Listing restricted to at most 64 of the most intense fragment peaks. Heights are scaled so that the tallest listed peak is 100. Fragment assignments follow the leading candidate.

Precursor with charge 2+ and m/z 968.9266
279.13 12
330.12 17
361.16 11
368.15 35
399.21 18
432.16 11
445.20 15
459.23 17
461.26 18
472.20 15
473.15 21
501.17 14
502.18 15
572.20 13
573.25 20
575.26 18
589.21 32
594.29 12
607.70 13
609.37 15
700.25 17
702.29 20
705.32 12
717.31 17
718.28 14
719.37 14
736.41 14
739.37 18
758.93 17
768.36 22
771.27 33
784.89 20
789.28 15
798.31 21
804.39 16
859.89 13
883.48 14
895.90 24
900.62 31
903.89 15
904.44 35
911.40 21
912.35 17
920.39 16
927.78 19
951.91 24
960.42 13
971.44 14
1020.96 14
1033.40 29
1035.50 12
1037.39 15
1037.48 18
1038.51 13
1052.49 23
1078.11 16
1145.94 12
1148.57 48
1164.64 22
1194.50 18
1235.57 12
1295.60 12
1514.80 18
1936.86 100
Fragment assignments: 904.44 y8, 1148.57 y10, 502.18 b5, 589.21 b6, 859.89 y16-18^2, 700.25 b7-18, 960.42 p-17^2, 1936.86 p
Leading candidate: AEEN(+0.98)GSEALMTLDDQANK
Posterior probability: 55%
Neutral mass: 1935.839 Da

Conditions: The origin of the sample is Mus musculus. Experimental condition: material: sperm from caudal epididymis; time: 8 weeks old; multiplexed genotypes: Tmem232 knockout and wild type. Enzyme: trypsin. For these measurements the instrument was timsTOF Pro. Peaks come from MaxQuant's processed lists, in which most multiply charged fragments are given as 1+.